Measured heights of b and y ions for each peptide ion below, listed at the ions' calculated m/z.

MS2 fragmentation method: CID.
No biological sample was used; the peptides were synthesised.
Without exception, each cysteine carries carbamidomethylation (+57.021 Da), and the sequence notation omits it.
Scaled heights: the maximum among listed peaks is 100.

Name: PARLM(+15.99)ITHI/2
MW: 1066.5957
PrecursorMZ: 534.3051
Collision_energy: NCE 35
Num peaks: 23
169.10 1 b2
242.15 1 y4(2+)
269.16 17 y2
293.16 1 b5(2+)
315.67 1 y5(2+)
325.20 2 b3
349.70 1 b6(2+)
370.21 8 y3
372.21 1 y6(2+)
400.23 4 b7(2+)
438.28 4 b4
450.26 3 y7(2+)
468.76 100 b8(2+)
483.29 3 y4
485.78 2 y8(2+)
585.32 4 b5
630.33 1 y5
698.40 13 b6
743.41 2 y6
799.45 31 b7
899.51 1 y7
936.51 4 b8
970.55 1 y8

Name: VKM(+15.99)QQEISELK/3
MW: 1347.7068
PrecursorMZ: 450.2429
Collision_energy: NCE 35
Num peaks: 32
147.11 4 y1
188.11 1 b3(2+)
195.12 5 y3(2+)
228.17 13 b2
238.64 2 y4(2+)
252.14 5 b4(2+)
260.20 73 y2
295.18 10 y5(2+)
316.17 22 b5(2+)
359.70 1 y6(2+)
375.21 4 b3
380.69 45 b6(2+)
389.24 6 y3
423.73 52 y7(2+)
437.23 32 b7(2+)
476.27 100 y4
480.74 12 b8(2+)
487.76 5 y8(2+)
503.26 12 b4
545.27 41 b9(2+)
561.28 50 y9(2+)
589.36 91 y5
601.81 3 b10(2+)
625.33 84 y10(2+)
631.32 6 b5
718.40 38 y6
760.37 19 b6
846.46 2 y7
873.45 3 b7
960.48 1 b8
1089.52 1 b9
1121.55 1 y9

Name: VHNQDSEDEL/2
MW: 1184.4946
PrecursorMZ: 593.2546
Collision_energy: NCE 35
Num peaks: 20
237.13 4 b2
261.14 3 y2
341.15 1 b6(2+)
351.18 1 b3
376.17 8 y3
405.67 1 b7(2+)
463.19 12 b8(2+)
479.24 7 b4
505.21 6 y4
527.71 100 b9(2+)
543.72 1 y9(2+)
594.26 1 b5
681.30 8 b6
707.27 4 y6
810.34 29 b7
835.33 1 y7
925.36 27 b8
949.37 4 y8
1054.41 30 b9
1086.43 1 y9

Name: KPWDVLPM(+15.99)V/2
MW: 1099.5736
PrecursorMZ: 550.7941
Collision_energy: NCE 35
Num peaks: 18
226.15 3 b2
264.13 1 b4(2+)
265.12 4 y2
362.17 88 y3
370.21 1 b6(2+)
412.23 1 b3
418.74 5 b7(2+)
475.26 10 y4
492.25 54 b8(2+)
527.26 7 b4
574.33 1 y5
626.33 11 b5
689.35 1 y6
739.41 100 b6
836.47 3 b7
875.43 3 y7
972.49 1 y8
983.50 4 b8

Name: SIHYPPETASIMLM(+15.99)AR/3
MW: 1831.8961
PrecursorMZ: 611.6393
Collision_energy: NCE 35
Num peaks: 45
175.12 1 y1
197.10 1 y3(2+)
201.12 2 b2
246.16 8 y2
251.13 1 b4(2+)
319.16 4 y5(2+)
338.18 2 b3
348.18 2 b6(2+)
375.70 6 y6(2+)
393.19 24 y3
412.70 3 b7(2+)
419.22 7 y7(2+)
454.74 5 y8(2+)
463.22 6 b8(2+)
498.74 13 b9(2+)
501.25 4 b4
505.26 4 y9(2+)
506.28 59 y4
542.26 22 b10(2+)
598.30 2 b5
598.80 27 b11(2+)
618.31 1 y11(2+)
637.32 100 y5
664.32 23 b12(2+)
666.84 3 y12(2+)
695.35 1 b6
720.86 30 b13(2+)
748.37 1 y13(2+)
750.40 17 y6
794.38 37 b14(2+)
816.90 3 y14(2+)
824.39 7 b7
829.90 16 b15(2+)
837.43 23 y7
873.44 1 y15(2+)
908.47 4 y8
925.44 7 b8
996.48 5 b9
1009.52 1 y9
1083.51 4 b10
1138.56 1 y10
1196.59 2 b11
1235.61 1 y11
1327.64 1 b12
1440.72 1 b13

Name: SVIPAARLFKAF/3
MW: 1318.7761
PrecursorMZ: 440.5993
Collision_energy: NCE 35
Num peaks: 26
166.09 1 y1
183.11 1 y3(2+)
187.11 30 b2
237.12 1 y2
256.65 1 y4(2+)
300.19 17 b3
313.19 1 y5(2+)
365.22 1 y3
391.24 1 y6(2+)
397.24 1 b4
426.76 1 y7(2+)
462.28 1 y8(2+)
468.28 1 b5
478.29 1 b9(2+)
542.34 1 b10(2+)
567.35 100 y10(2+)
577.86 1 b11(2+)
616.88 1 y11(2+)
625.37 1 y5
695.42 1 b7
781.47 1 y6
808.50 1 b8
852.51 1 y7
923.55 1 y8
955.57 1 b9
1020.60 1 y9

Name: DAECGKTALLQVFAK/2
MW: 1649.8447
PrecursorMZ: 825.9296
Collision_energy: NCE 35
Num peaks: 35
316.11 4 b3
365.22 21 y3
417.18 2 b8(2+)
445.28 3 y8(2+)
464.29 20 y4
473.72 5 b9(2+)
476.14 6 b4
530.26 10 b10(2+)
533.17 9 b5
588.36 7 y11(2+)
592.35 20 y5
594.29 16 b11(2+)
643.82 11 b12(2+)
661.26 20 b6
668.38 36 y12(2+)
705.43 31 y6
717.36 10 b13(2+)
732.90 17 y13(2+)
752.88 22 b14(2+)
762.31 35 b7
768.42 100 y14(2+)
818.51 13 y7
833.35 8 b8
889.55 25 y8
946.43 21 b9
990.60 57 y9
1059.51 24 b10
1118.69 12 y10
1175.71 23 y11
1187.57 16 b11
1286.64 20 b12
1335.75 7 y12
1433.71 9 b13
1464.79 1 y13
1504.75 12 b14